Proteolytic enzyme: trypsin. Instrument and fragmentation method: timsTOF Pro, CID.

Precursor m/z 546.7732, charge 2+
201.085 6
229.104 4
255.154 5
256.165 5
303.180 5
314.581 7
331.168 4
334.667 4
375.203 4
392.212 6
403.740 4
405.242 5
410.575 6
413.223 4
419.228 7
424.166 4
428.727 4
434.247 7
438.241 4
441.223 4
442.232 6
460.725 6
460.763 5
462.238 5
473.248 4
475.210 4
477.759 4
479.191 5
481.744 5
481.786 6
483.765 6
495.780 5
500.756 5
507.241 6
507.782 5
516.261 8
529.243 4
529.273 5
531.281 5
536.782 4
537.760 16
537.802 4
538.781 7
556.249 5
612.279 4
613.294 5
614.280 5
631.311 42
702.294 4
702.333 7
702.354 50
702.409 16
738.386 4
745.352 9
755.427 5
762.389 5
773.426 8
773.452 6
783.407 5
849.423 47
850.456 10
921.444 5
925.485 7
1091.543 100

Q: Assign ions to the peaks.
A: {"y3-NH3": 331.168, "y4": 419.228, "b4": 462.238, "parent-H2O^2": 537.760, "y6-H2O": 613.294, "y6-NH3": 614.280, "y6": 631.311, "y7": 702.333, "b7": 745.352, "y8": 849.423}

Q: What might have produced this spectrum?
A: DKFAPDANSK
How sure: 99%

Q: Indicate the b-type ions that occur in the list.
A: b4 and b7.

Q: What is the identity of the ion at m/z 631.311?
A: The peak at m/z 631.311 is y6: the last 6 residues (PDANSK), charge 1+.

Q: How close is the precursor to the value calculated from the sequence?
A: With a calculated m/z of 546.7696, the error comes to +6.5 ppm.